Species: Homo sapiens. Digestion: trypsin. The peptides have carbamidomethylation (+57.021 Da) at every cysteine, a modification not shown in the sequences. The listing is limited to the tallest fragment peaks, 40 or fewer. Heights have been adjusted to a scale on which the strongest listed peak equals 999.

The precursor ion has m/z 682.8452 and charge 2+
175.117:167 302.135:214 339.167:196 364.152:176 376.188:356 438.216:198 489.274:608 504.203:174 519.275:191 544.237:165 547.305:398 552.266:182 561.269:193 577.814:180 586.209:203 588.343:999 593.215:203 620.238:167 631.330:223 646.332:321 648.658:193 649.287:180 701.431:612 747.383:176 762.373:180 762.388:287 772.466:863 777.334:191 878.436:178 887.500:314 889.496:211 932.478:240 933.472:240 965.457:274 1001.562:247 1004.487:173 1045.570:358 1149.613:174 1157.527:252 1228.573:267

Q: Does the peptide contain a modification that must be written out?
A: None.

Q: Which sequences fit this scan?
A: SEFNDAIVISNR - firm

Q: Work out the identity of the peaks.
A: {"y1": 175.117, "b3": 364.152, "y3": 376.188, "y4": 489.274, "y5": 588.343, "b5": 593.215, "y6": 701.431, "y7": 772.466, "b7": 777.334, "y8": 887.500}

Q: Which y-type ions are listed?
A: y1, y3, y4, y5, y6, y7 and y8.

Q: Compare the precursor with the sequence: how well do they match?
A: Calc. m/z 682.8439, error +1.9 ppm.